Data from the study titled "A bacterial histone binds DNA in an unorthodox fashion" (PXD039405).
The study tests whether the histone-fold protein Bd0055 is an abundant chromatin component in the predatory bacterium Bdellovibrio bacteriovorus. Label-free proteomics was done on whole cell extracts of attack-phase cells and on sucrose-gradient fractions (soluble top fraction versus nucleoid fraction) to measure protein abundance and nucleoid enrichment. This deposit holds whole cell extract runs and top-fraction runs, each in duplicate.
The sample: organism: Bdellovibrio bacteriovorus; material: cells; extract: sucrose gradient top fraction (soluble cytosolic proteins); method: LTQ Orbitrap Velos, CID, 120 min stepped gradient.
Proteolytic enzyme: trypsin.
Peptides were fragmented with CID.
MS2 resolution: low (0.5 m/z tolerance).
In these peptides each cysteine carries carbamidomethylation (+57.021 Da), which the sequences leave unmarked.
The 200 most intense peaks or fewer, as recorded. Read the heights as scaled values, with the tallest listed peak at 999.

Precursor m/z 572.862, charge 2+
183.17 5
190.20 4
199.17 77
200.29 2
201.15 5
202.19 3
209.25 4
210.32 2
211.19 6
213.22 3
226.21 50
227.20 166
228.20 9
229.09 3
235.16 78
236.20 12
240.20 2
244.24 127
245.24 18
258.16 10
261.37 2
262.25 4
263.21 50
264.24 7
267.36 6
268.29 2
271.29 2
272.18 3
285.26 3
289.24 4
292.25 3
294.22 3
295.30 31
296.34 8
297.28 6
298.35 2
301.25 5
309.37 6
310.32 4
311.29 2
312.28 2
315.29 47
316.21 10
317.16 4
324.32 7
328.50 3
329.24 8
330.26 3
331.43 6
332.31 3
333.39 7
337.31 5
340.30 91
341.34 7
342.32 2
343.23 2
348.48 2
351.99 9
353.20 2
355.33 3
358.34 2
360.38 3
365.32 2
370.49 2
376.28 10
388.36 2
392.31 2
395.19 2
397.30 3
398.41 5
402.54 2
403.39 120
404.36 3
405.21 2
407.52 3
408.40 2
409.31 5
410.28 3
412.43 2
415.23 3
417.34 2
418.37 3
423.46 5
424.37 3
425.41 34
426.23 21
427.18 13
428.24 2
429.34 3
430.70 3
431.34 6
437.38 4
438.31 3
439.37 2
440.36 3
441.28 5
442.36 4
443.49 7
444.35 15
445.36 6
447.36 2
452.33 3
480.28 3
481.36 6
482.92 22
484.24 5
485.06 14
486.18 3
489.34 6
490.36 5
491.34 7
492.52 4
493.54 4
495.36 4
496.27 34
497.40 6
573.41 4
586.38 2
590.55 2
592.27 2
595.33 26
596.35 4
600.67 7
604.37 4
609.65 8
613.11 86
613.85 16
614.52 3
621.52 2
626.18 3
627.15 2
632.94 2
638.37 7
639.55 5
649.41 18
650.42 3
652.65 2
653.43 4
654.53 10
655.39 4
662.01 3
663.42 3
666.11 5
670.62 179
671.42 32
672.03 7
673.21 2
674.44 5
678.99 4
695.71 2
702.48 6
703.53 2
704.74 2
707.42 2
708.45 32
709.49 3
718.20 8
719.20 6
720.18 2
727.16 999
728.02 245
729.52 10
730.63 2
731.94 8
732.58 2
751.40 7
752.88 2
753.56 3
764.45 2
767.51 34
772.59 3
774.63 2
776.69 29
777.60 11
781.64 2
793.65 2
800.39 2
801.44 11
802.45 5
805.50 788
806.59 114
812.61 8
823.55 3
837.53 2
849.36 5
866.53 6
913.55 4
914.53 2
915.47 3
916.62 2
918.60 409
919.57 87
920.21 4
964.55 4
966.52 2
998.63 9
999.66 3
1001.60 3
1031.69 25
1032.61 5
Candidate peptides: {"ILLPLVYWK": "80%", "LLLPLVYWK": "15%"}
The sequence fits with Ile and with Leu.
Explained peaks, assuming the first: a2 199.17; b2 227.20; y2-H2O 315.29; b3 340.30; y6++ 403.39; y3 496.27; y3 iso1 497.40; y4 595.33; y4 iso1 596.35; y5 708.45; y5 iso1 709.49; y6 805.50; y6 iso1 806.59; y7 918.60; y7 iso1 919.57; y8 1031.69; y8 iso1 1032.61